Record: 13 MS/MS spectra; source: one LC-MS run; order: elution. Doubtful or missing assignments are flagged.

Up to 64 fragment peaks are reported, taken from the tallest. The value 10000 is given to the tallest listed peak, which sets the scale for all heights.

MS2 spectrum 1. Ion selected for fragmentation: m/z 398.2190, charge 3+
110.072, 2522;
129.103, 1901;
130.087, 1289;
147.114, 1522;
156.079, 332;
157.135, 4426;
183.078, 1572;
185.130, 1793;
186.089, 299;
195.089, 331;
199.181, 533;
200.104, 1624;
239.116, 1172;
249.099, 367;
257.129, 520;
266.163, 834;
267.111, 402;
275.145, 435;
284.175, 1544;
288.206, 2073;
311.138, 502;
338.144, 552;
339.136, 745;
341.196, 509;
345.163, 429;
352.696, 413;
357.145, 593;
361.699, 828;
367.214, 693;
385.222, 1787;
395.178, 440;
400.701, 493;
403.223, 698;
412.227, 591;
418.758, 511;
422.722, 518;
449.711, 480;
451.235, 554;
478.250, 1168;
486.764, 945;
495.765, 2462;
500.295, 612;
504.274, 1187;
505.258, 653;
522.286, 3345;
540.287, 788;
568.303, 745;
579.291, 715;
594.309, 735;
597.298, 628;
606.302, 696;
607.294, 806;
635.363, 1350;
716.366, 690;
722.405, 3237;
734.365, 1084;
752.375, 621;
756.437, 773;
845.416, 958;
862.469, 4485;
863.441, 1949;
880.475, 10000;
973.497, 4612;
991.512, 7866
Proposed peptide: LAQGTSLHTHK
Estimated confidence: secure, 99%
Elemental formula: C51H85N17O16
Backbone bonds with an ion: 10 of 10
Peak assignments: 110.072 -> H immonium | 129.103 -> y1-H2O | 130.087 -> y1-NH3 | 147.114 -> y1 | 157.135 -> a2 | 185.130 -> b2 | 186.089 -> int QG | 200.104 -> int AQ | 239.116 -> int HT | 266.163 -> y2-H2O | 284.175 -> y2 | 352.696 -> y6-H2O 2+ | 361.699 -> y6 2+ | 367.214 -> y3-H2O | 385.222 -> y3 | 403.223 -> y7-H2O 2+ | 412.227 -> y7 2+ | 495.765 -> y9-H2O 2+ | 504.274 -> y4-H2O | 505.258 -> y4-NH3 | 522.286 -> y4 | 540.287 -> y10 2+ | 635.363 -> y5 | 722.405 -> y6 | 862.469 -> y8-H2O | 863.441 -> y8-NH3 | 880.475 -> y8 | 991.512 -> y9-NH3

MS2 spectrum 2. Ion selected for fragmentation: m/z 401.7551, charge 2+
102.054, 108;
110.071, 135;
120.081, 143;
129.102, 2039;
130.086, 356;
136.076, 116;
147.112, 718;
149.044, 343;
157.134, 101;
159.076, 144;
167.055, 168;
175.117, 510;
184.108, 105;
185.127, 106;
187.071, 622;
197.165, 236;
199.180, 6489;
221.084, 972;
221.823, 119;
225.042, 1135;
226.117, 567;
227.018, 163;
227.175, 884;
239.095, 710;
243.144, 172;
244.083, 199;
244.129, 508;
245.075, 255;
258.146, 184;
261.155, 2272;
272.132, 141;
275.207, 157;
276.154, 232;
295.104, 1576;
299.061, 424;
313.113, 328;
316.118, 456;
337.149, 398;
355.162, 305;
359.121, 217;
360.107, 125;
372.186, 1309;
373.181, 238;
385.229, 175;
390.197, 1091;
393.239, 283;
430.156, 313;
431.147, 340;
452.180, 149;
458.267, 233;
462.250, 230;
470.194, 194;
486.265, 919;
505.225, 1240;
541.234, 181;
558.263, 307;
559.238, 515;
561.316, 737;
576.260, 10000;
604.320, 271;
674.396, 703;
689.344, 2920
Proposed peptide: KLVSVEK
Estimated confidence: probable, 90%
Elemental formula: C36H67N9O11
Backbone bonds with an ion: 5 of 6
Peak assignments: 102.054 -> E immonium | 129.102 -> y1-H2O | 130.086 -> y1-NH3 | 147.112 -> y1 | 258.146 -> y2-H2O | 276.154 -> y2 | 393.239 -> prec-NH3 2+ | 462.250 -> y4 | 561.316 -> y5 | 674.396 -> y6

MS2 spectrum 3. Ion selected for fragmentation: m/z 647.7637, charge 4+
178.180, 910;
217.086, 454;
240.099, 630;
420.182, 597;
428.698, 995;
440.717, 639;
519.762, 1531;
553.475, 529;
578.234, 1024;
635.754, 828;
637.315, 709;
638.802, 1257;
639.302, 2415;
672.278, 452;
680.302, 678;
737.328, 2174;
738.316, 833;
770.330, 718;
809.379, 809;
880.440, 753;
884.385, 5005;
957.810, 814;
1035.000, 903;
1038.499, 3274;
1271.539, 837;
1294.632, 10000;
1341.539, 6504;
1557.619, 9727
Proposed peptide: DQLHDAGFM(ox)SEADC(cam)DAGDTM(ox)NKK
Estimated confidence: probable, 90%
Elemental formula: C102H158N30O43S3
Backbone bonds with an ion: 9 of 22
Peak assignments: 440.717 -> y8 2+ | 578.234 -> y10 2+ | 635.754 -> y11 2+ | 680.302 -> b6 | 737.328 -> b7 | 809.379 -> y7 | 884.385 -> b8 | 1341.539 -> y12 | 1557.619 -> y14

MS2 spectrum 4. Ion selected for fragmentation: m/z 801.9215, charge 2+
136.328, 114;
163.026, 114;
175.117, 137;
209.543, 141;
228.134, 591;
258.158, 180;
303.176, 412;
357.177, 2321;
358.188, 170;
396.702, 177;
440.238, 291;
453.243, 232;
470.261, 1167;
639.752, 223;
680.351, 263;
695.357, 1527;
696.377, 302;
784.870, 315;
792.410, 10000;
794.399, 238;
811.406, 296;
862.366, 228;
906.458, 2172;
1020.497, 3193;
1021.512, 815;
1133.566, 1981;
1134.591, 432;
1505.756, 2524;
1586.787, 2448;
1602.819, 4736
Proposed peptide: INELLNNPPSAHQR
Estimated confidence: secure, 99%
Elemental formula: C68H111N23O22
Backbone bonds with an ion: 10 of 13
Peak assignments: 175.117 -> y1 | 228.134 -> b2 | 303.176 -> y2 | 357.177 -> b3 | 396.702 -> y7 2+ | 440.238 -> y3 | 470.261 -> b4 | 680.351 -> b6-NH3 | 695.357 -> y6 | 792.410 -> y7 | 794.399 -> b7-NH3 | 906.458 -> y8 | 1020.497 -> y9 | 1133.566 -> y10

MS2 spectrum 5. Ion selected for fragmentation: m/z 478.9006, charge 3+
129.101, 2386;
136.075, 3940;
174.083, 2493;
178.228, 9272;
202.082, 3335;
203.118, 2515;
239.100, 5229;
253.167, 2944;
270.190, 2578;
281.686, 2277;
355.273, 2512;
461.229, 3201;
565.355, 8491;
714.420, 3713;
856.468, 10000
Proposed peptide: NSVMM(ox)SGFPHAIK
Estimated confidence: uncertain, 45%
Other candidates: NSVM(ox)MSGFPHAIK - uncertain, 45%
Peak assignments, assuming the first: 129.101 -> y1-H2O | 202.082 -> b2 | 565.355 -> y5 | 856.468 -> y8

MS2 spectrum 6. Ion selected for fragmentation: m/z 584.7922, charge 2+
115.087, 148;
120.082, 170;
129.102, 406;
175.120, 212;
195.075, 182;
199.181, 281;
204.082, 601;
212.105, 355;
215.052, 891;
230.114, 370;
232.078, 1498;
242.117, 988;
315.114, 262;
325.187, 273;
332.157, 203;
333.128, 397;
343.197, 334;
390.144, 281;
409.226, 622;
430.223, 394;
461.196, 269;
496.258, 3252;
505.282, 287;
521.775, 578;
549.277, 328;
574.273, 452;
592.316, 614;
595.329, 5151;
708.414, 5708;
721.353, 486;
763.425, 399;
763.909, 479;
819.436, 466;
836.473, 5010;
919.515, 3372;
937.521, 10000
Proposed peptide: AC(cam)TQLVSSFR
Estimated confidence: secure, 99%
Elemental formula: C49H81N15O16S
Backbone bonds with an ion: 8 of 9
Peak assignments: 120.082 -> F immonium | 175.120 -> y1 | 204.082 -> a2 | 212.105 -> int TQ-H2O | 230.114 -> int TQ | 232.078 -> b2 | 315.114 -> b3-H2O | 333.128 -> b3 | 409.226 -> y3 | 496.258 -> y4 | 549.277 -> y9 2+ | 574.273 -> b5 | 595.329 -> y5 | 708.414 -> y6 | 836.473 -> y7 | 919.515 -> y8-H2O | 937.521 -> y8

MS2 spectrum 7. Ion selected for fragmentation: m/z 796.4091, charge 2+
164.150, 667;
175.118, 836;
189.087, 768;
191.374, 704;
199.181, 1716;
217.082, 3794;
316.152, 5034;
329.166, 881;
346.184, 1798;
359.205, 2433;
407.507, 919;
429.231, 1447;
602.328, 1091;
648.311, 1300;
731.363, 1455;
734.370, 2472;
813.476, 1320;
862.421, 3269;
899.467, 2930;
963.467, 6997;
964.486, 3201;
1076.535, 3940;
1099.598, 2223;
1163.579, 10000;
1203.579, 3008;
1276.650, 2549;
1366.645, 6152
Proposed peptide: SEVLSLTQQM(ox)IGNR
Estimated confidence: secure, 99%
Elemental formula: C65H114N20O24S
Backbone bonds with an ion: 9 of 13
Peak assignments: 175.118 -> y1 | 189.087 -> a2 | 217.082 -> b2 | 316.152 -> b3 | 346.184 -> y3 | 429.231 -> b4 | 734.370 -> y6 | 862.421 -> y7 | 899.467 -> y8-CH4SO | 963.467 -> y8 | 1076.535 -> y9 | 1163.579 -> y10 | 1276.650 -> y11

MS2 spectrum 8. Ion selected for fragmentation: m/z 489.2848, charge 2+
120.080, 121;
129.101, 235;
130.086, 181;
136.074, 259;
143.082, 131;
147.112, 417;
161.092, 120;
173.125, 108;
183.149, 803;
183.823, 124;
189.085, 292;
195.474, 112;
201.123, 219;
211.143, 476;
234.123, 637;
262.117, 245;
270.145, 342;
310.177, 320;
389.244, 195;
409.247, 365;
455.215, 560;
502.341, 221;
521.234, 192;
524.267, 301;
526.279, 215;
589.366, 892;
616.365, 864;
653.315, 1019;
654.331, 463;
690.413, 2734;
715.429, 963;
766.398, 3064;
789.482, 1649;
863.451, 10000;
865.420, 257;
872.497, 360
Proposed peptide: STVTSLLTR
Estimated confidence: secure, 99%
Elemental formula: C41H76N12O15
Backbone bonds with an ion: 5 of 8
Peak assignments: 161.092 -> a2 | 189.085 -> b2 | 270.145 -> b3-H2O | 389.244 -> y3 | 502.341 -> y4 | 589.366 -> y5 | 690.413 -> y6 | 789.482 -> y7

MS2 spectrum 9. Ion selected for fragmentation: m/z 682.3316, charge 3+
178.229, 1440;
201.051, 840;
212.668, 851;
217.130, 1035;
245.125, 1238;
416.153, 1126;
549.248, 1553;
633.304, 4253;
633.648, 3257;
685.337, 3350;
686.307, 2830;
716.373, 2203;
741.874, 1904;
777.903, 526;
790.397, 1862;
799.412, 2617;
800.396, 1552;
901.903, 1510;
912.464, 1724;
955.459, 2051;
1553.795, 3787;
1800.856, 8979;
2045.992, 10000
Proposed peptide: FPSC(cam)AISAGQNIIHGDTEK
Estimated confidence: probable, 90%
Elemental formula: C87H137N25O30S
Backbone bonds with an ion: 7 of 18
Peak assignments: 217.130 -> a2 | 245.125 -> b2 | 549.248 -> y5 | 633.304 -> y12-NH3 2+ | 685.337 -> y13 2+ | 686.307 -> y6 | 741.874 -> y14 2+ | 912.464 -> y8 | 1553.795 -> y15 | 1800.856 -> y17

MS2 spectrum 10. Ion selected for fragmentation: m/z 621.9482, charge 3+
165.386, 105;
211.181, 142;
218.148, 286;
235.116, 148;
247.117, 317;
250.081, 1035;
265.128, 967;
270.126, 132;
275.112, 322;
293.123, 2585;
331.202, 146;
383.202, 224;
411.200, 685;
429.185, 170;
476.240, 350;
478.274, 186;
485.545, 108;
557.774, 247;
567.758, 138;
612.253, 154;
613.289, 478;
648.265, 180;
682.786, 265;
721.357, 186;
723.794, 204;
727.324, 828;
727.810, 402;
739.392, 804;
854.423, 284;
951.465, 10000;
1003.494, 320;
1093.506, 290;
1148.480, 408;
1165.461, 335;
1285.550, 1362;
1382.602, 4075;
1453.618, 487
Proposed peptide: (pyro)-QWIAPHDFDHSEAEAK
Estimated confidence: probable, 90%
Elemental formula: C84H114N22O27
Backbone bonds with an ion: 6 of 15
Peak assignments: 218.148 -> y2 | 265.128 -> y5-H2O 2+ | 270.126 -> a2 | 383.202 -> a3 | 411.200 -> b3 | 682.786 -> y12-H2O 2+ | 723.794 -> b12 2+ | 727.324 -> y13 2+ | 1148.480 -> y10 | 1285.550 -> y11 | 1382.602 -> y12 | 1453.618 -> y13

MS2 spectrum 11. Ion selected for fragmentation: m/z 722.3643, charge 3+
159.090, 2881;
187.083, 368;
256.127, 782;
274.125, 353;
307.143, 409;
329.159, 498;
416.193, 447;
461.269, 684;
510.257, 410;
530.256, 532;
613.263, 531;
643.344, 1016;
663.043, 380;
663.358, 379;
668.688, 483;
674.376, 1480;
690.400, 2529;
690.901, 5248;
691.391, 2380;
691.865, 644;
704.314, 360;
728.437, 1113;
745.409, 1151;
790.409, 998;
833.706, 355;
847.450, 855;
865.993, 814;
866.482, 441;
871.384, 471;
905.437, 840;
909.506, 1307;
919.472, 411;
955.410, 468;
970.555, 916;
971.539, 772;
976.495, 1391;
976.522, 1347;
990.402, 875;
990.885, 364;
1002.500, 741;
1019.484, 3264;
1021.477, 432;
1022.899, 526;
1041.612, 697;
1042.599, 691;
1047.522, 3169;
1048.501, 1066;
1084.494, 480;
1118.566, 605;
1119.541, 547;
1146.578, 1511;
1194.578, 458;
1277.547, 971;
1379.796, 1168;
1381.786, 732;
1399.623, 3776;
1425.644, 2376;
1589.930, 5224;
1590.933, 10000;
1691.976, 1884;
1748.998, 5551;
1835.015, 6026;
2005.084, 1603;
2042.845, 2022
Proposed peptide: RGTSAGLFGEAVNC(cam)AGGVGASVK
Estimated confidence: probable, 90%
Elemental formula: C90H149N29O31S
Backbone bonds with an ion: 11 of 22
Peak assignments: 461.269 -> y5 | 510.257 -> y11 2+ | 530.256 -> b6 | 643.344 -> b7 | 674.376 -> y8 | 745.409 -> y9 | 790.409 -> b8 | 847.450 -> b9 | 905.437 -> y10 | 976.495 -> b10 | 1019.484 -> y11 | 1047.522 -> b11 | 1118.566 -> y12 | 1146.578 -> b12

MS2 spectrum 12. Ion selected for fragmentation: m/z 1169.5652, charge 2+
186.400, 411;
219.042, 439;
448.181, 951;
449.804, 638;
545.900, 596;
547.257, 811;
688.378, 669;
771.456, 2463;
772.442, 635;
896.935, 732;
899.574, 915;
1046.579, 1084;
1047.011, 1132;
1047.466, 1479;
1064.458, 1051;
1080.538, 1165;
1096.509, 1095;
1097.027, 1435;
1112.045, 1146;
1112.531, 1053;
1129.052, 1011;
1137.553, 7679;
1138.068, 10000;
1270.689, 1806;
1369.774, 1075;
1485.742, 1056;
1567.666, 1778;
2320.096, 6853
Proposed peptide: DGFQVC(cam)M(ox)DVSHFKPSELVVK
Estimated confidence: probable, 90%
Elemental formula: C103H160N26O32S2
Backbone bonds with an ion: 6 of 19
Peak assignments: 448.181 -> b4 | 547.257 -> b5 | 771.456 -> y7 | 1096.509 -> b19 2+ | 1112.045 -> y19 2+ | 1369.774 -> y12 | 1567.666 -> b13

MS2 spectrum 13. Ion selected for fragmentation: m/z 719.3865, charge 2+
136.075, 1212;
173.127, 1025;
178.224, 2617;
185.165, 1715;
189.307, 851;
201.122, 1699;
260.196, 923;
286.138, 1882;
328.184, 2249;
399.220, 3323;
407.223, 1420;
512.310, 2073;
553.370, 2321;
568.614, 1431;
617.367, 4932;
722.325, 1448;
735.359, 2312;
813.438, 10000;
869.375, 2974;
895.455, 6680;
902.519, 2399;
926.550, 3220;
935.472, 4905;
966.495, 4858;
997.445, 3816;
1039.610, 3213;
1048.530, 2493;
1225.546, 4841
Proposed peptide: VTTGLAYDPLM(ox)LK
Estimated confidence: probable, 90%
Elemental formula: C65H108N14O20S
Backbone bonds with an ion: 5 of 12
Peak assignments: 136.075 -> Y immonium | 173.127 -> a2 | 201.122 -> b2 | 260.196 -> y2 | 553.370 -> y5-CH4SO | 617.367 -> y5 | 895.455 -> y7 | 966.495 -> y8

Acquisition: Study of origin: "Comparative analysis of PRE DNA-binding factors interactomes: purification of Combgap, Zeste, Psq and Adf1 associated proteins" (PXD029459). Sample source (organism): Drosophila melanogaster. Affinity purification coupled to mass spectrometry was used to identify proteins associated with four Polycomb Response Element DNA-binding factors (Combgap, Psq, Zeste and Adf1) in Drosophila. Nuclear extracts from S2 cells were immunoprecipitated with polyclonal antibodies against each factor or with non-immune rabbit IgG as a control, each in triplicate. Sample conditions: strain: S2 cells; material: nuclear extract; extract: immunoprecipitation eluate. Enzyme: trypsin. Instrument = Orbitrap Fusion Lumos.